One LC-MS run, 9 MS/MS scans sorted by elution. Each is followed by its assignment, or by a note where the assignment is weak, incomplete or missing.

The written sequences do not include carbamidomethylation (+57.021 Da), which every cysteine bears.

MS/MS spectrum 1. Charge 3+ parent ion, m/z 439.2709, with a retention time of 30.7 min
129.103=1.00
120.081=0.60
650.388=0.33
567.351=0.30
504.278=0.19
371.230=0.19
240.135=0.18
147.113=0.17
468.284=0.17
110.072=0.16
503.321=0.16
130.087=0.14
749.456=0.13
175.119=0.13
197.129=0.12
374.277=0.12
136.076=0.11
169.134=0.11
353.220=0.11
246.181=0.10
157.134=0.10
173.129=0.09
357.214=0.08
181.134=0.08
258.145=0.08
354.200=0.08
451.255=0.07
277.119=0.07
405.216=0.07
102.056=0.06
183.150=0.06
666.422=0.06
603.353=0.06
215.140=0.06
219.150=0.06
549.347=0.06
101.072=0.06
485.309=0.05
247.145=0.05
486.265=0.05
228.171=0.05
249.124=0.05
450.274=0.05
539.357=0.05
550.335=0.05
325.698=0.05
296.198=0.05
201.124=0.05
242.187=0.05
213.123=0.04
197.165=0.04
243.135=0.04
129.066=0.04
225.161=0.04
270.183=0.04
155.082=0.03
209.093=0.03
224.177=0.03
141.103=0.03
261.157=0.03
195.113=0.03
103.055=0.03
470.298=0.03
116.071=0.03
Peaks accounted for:
147.113  y1 +K
246.181  y2 +V
374.277  y3 +K
503.321  y4 +E
650.388  y5 +F
325.698  y5(2+)
749.456  y6 +V
242.187  b2 +KL
371.230  b3 +E
468.284  b4 +P
567.351  b5 +V
666.422  b6 +V
129.103  y1-H2O
130.087  y1-NH3
228.171  y2-H2O
485.309  y4-H2O
224.177  b2-H2O
225.161  b2-NH3
353.220  b3-H2O
354.200  b3-NH3
450.274  b4-H2O
451.255  b4-NH3
539.357  a5
169.134  internal PV-CO
197.129  internal PV
215.140  internal LE-CO
219.150  internal VF-CO
240.135  internal EK-H2O
243.135  internal LE
247.145  internal VF
249.124  internal FE-CO
258.145  internal EK
277.119  internal FE
296.198  internal PVV
357.214  internal EKV
405.216  internal FEK
102.056  Imm-E
120.081  Imm-F
Sequences that fit:
* KLEPVVFEKVK	0.99

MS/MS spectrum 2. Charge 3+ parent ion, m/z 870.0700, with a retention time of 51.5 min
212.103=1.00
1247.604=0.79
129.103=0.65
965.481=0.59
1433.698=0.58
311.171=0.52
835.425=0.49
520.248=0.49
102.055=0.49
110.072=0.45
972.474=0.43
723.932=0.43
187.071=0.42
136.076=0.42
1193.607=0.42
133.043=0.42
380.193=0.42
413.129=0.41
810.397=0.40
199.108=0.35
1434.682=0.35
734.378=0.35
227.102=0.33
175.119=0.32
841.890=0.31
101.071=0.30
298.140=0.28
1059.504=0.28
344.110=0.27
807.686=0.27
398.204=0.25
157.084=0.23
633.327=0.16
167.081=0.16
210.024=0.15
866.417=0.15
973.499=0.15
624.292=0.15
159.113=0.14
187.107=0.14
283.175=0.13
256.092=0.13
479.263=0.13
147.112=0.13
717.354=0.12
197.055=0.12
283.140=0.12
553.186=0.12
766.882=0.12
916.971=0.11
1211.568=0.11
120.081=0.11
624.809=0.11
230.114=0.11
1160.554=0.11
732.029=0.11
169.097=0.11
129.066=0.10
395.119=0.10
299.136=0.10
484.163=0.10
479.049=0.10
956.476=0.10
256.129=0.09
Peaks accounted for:
175.119  y1 +R
520.248  y6
633.327  y7 +I
734.378  y8 +T
835.425  y9 +T
972.474  y10 +H
1059.504  y11 +S
1160.554  y12 +T
1247.604  y13 +S
624.292  y13(2+)
1433.698  y15 +SV
717.354  y15(2+)
766.882  y16(2+) +V
810.397  y17(2+) +S
916.971  y19(2+) +NV
965.481  y20(2+) +P
956.476  y20-H2O(2+)
283.140  internal APN
311.171  internal PNV
398.204  internal PNVS
102.055  Imm-E
110.072  Imm-H
133.043  Imm-C(cam)
Sequences that fit:
* [Carbamyl]-MSGECAPNVSVSVSTSHTTISGGGSR	0.90

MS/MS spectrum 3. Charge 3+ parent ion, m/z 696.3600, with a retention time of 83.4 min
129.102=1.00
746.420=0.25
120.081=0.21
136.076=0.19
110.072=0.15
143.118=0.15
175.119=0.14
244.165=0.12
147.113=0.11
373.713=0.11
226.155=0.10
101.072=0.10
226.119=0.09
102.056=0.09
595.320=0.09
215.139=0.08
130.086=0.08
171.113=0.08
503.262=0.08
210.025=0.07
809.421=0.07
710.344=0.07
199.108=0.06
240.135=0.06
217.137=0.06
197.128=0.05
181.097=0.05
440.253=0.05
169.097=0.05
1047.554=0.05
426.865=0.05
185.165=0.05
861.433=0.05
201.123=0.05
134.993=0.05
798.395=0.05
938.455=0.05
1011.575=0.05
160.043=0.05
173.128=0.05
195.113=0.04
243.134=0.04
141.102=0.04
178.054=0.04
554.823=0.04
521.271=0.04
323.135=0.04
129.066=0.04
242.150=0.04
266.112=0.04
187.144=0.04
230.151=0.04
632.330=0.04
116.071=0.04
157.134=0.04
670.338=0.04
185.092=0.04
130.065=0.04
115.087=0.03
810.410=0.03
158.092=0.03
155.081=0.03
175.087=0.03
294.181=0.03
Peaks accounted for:
147.113  y1 +K
244.165  y2 +P
521.271  y4 +NY
746.420  y6 +PK
373.713  y6(2+)
861.433  y7 +D
1047.554  y9 +SV
670.338  b6
798.395  b7 +Q
129.102  y1-H2O
130.086  y1-NH3
226.155  y2-H2O
503.262  y4-H2O
632.330  y5-NH3
440.253  internal PTLQ
101.072  Imm-Q
102.056  Imm-E
136.076  Imm-Y
Sequences that fit:
* DDKPTLQLESVDPKNYPK	0.90

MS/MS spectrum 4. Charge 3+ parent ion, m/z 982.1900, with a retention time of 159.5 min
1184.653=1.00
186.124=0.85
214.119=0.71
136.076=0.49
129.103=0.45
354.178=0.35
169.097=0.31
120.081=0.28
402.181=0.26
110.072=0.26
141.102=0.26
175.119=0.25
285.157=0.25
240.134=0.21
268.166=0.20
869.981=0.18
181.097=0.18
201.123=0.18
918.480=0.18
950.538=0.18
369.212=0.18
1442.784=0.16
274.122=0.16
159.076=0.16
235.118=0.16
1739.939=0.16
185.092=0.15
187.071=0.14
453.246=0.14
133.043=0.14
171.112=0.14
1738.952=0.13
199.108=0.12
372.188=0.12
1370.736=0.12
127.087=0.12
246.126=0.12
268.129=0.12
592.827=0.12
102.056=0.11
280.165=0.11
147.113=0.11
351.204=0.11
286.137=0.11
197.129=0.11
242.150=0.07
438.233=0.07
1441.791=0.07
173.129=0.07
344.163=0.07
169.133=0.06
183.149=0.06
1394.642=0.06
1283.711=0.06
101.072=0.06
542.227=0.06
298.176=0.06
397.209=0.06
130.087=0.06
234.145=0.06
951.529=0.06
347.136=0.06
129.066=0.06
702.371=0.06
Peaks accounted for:
175.119  y1 +R
950.538  y8
1184.653  y10 +PH
592.827  y10(2+)
1283.711  y11 +V
1370.736  y12 +S
1441.791  y13 +A
1738.952  y16 +PTV
869.981  y16(2+)
951.529  y17(2+) +Y
214.119  b2 +NV
285.157  b3 +A
372.188  b4 +S
268.129  b3-NH3
354.178  b4-H2O
453.246  b5-H2O
186.124  a2
159.076  internal AS
169.133  internal VP-CO
171.112  internal VA
173.129  internal TV-CO
181.097  internal PT-H2O
197.129  internal VP
199.108  internal PT
201.123  internal TV
235.118  internal PH
242.150  internal LQ
246.126  internal CL-CO
274.122  internal CL
280.165  internal PTV-H2O
298.176  internal PTV
347.136  internal SVC
369.212  internal PTVA
402.181  internal CLQ
101.072  Imm-Q
110.072  Imm-H
133.043  Imm-C(cam)
136.076  Imm-Y
1442.784  y13 iso1
Sequences that fit:
* NVASVCLQIGYPTVASVPHSIINGYKR selected as M+1	0.90

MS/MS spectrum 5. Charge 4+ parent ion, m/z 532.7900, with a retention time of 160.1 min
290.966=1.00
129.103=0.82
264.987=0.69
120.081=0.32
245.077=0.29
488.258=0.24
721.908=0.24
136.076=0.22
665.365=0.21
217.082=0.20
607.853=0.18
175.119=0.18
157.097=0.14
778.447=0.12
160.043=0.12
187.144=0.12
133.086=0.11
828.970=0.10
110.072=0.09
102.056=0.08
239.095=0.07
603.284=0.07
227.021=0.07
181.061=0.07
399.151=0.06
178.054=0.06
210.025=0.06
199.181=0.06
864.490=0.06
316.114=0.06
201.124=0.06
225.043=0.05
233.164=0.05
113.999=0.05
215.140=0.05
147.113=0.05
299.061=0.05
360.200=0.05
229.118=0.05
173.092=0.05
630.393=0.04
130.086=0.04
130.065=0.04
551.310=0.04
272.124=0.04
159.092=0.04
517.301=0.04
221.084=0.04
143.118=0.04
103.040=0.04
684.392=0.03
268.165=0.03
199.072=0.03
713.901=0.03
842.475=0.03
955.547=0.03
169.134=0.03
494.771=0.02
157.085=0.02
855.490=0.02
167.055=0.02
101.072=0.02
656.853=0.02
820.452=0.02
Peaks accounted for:
175.119  y1 +R
488.258  y4 +NAQ
603.284  y5 +N[Deamidated]
494.771  y8(2+) +TKR
551.310  y9(2+) +L
607.853  y10(2+) +I
665.365  y11(2+) +D
721.908  y12(2+) +I
778.447  y13(2+) +I
828.970  y14(2+) +T
864.490  y15(2+) +A
157.097  b2 +GV
272.124  b3 +D
656.853  y11-NH3(2+)
855.490  y15-H2O(2+)
129.103  a2
316.114  internal DEA
101.072  Imm-Q
102.056  Imm-E
Sequences that fit:
* GVDEATIIDILTKRN[Deamidated]NAQR	0.75
* GVDEATIIDILTKRNNAQ[Deamidated]R	0.15
* GVDEATIIDILTKRNN[Deamidated]AQR	0.10
The doubt is over which residue is modified.

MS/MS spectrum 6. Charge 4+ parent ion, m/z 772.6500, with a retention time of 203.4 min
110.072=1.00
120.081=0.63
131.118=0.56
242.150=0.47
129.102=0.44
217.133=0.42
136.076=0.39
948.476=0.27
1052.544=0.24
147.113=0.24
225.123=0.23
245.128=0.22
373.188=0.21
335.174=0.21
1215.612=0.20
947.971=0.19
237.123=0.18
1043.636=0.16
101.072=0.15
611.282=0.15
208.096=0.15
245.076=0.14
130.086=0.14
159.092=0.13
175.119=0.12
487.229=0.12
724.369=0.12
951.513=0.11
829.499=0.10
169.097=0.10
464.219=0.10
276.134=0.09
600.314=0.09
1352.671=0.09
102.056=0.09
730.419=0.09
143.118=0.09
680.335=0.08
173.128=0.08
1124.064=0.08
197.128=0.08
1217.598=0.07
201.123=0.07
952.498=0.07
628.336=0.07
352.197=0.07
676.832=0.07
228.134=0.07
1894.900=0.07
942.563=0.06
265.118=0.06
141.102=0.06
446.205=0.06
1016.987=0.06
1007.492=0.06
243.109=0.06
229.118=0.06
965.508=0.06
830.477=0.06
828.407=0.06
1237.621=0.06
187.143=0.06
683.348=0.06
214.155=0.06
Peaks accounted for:
147.113  y1 +K
335.174  y3 +GM
464.219  y4 +E
611.282  y5 +F
724.369  y6 +L
965.508  y8 +LQ
1052.544  y9 +S
1215.612  y10 +Y
1352.671  y11 +H
676.832  y11(2+)
1894.900  y17
947.971  y17(2+)
242.150  b2 +IQ
129.102  y1-H2O
130.086  y1-NH3
446.205  y4-H2O
948.476  y8-NH3
1007.492  y18-H2O(2+)
225.123  b2-NH3
214.155  a2
141.102  internal PA-CO
169.097  internal PA
173.128  internal SL-CO
201.123  internal SL
217.133  internal PF-CO
228.134  internal NL
243.109  internal QN
245.128  internal PF
276.134  internal FQ
352.197  internal TLH
373.188  internal QPF
487.229  internal PFQN
600.314  internal PFQNL
101.072  Imm-Q
102.056  Imm-E
110.072  Imm-H
120.081  Imm-F
136.076  Imm-Y
Sequences that fit:
* IQPFQNLTLHPASSSLHYSLQLFEGMK selected as M+1	0.70
* IQPFQN[Deamidated]LTLHPASSSLHYSLQLFEGMK	0.15
Deamidation and a 13C precursor both add about 1 Da.

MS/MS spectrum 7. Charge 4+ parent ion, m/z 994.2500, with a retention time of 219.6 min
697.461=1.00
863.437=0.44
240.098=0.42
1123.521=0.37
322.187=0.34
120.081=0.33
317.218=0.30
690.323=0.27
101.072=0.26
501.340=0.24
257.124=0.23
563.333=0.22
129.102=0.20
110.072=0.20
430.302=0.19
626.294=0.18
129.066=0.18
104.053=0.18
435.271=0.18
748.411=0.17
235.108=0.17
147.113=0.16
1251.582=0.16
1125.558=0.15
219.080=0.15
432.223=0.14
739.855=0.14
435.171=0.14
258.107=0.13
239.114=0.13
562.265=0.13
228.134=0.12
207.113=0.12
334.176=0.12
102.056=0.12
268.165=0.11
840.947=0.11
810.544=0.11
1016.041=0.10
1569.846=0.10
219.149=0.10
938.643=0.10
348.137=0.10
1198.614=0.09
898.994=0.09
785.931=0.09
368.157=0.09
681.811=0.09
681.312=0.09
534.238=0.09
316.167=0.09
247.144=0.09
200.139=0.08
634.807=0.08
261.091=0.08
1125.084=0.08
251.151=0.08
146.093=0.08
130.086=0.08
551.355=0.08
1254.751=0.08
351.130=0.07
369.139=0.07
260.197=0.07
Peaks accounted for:
147.113  y1 +K
260.197  y2 +L
317.218  y3 +G
430.302  y4 +L
501.340  y5 +A
697.461  y7 +PV
810.544  y8 +I
938.643  y9 +K
1254.751  y12 +SND
1569.846  y15 +GEE
898.994  y17(2+) +VQ
1016.041  y19(2+) +SF
1125.084  y21(2+) +SM
1198.614  y22(2+) +F
322.187  b3 +ALH
435.271  b4 +L
563.333  b5 +Q
748.411  b7 +GQ
863.437  b8 +D
432.223  b8(2+)
1123.521  b10 +ME
562.265  b10(2+)
1251.582  b11 +Q
626.294  b11(2+)
690.323  b12(2+) +Q
739.855  b13(2+) +V
129.102  y1-H2O
130.086  y1-NH3
840.947  y16-NH3(2+)
681.312  b12-H2O(2+)
681.811  b12-NH3(2+)
200.139  internal QV-CO
207.113  internal FS-CO
219.080  internal SM
219.149  internal VF-CO
228.134  internal QV
235.108  internal FS
240.098  internal EQ-H2O
247.144  internal VF
251.151  internal LH
257.124  internal QQ
258.107  internal EQ
261.091  internal ME
268.165  internal PVA
316.167  internal VFS-H2O
334.176  internal VFS
551.355  internal PVALGL
101.072  Imm-Q
102.056  Imm-E
104.053  Imm-M
110.072  Imm-H
120.081  Imm-F
Sequences that fit:
* ALHLQGQDMEQQVVFSMSFVQGEESNDKIPVALGLK selected as M+1	0.90

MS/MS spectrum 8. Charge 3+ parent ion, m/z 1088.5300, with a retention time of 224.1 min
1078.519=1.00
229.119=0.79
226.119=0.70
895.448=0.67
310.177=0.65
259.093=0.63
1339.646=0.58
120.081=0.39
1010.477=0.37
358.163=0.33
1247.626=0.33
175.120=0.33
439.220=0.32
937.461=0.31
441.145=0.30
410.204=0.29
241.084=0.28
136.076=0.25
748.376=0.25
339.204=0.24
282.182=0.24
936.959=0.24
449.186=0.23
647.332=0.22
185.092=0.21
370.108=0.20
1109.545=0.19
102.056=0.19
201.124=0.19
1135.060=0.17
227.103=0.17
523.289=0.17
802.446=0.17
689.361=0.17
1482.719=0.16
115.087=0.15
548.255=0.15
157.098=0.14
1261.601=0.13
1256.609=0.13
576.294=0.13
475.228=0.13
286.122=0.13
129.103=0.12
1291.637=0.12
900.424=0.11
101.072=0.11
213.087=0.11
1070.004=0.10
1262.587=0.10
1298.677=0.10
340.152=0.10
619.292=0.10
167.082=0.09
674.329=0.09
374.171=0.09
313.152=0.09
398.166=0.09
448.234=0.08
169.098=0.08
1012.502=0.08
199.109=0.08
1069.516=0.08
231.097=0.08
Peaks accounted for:
175.120  y1 +R
448.234  y3 +CL
576.294  y4 +Q
647.332  y5 +A
748.376  y6 +T
895.448  y7 +F
1010.477  y8 +D
1109.545  y9 +V
1256.609  y10 +F
1482.719  y12 +PE
936.959  y15(2+) +RFS
1078.519  y18(2+) +PAD
1135.060  y19(2+) +L
1247.626  y21(2+) +PQ
229.119  b2 +Q[Deamidated]V
1070.004  y18-NH3(2+)
310.177  b3-H2O
439.220  b4-H2O
1069.516  b19-NH3(2+)
102.056  a1
201.124  a2
157.098  internal PS-CO
167.082  internal PS-H2O
169.098  internal PA
185.092  internal PS
199.109  internal EP-CO
226.119  internal PQ
227.103  internal EP
231.097  internal EE-CO
241.084  internal EE-H2O
259.093  internal EE
282.182  internal LPA
313.152  internal SPQ
339.204  internal PQL
340.152  internal VEE-H2O
358.163  internal VEE
374.171  internal PEF
410.204  internal PSPQ
523.289  internal PSPQL
674.329  internal PADRFS
101.072  Imm-Q
120.081  Imm-F
937.461  y15(2+) iso1
Sequences that fit:
* Q[Deamidated]VVEEPSPQLPADRFSPEFVDFTAQCLR	0.98

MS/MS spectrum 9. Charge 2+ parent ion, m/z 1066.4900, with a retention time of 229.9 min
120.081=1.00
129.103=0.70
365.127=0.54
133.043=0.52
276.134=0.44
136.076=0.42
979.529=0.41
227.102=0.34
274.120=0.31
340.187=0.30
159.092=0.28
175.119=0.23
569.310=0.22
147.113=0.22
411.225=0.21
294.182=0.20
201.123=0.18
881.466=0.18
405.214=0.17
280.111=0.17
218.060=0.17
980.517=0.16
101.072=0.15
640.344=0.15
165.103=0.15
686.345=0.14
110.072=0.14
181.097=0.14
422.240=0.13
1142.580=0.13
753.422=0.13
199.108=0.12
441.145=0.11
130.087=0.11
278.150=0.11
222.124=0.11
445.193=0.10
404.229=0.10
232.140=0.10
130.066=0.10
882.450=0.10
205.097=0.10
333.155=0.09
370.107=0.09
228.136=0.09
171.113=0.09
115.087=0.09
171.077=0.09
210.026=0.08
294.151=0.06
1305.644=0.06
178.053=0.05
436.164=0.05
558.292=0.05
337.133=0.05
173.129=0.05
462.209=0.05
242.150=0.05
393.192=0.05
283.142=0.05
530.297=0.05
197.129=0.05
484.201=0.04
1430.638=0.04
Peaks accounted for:
147.113  y1 +K
294.182  y2 +F
422.240  y3 +Q
569.310  y4 +F
640.344  y5 +A
753.422  y6 +L
979.529  y8 +PE
1142.580  y9 +Y
1305.644  y10 +Y
205.097  b2 +FG
365.127  b3 +C
129.103  y1-H2O
130.087  y1-NH3
404.229  y3-H2O
405.214  y3-NH3
337.133  a3
340.187  internal PEL
411.225  internal PELA
436.164  internal CFQ
558.292  internal PELAF
101.072  Imm-Q
120.081  Imm-F
133.043  Imm-C(cam)
136.076  Imm-Y
159.092  Imm-W
Sequences that fit:
* FGCFQWYYPELAFQFK selected as M+1	0.75
* FGCFQ[Deamidated]WYYPELAFQFK	0.15
Deamidation and a 13C precursor both add about 1 Da.

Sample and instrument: Sample species: Homo sapiens. The study maps proteome changes in primary human peripheral blood mononuclear cells after inflammatory stimulation and after additional treatment with the anti-inflammatory drug dexamethasone. This dataset holds only the cytoplasmic protein fractions of stimulated, dexamethasone-treated cells from three donors, each measured in several runs. Recorded for this sample: material: peripheral blood mononuclear cells; treatment: inflammatory stimulation plus dexamethasone; extract: cytoplasmic proteins. The enzyme used for digestion was trypsin. Fragmentation by HCD.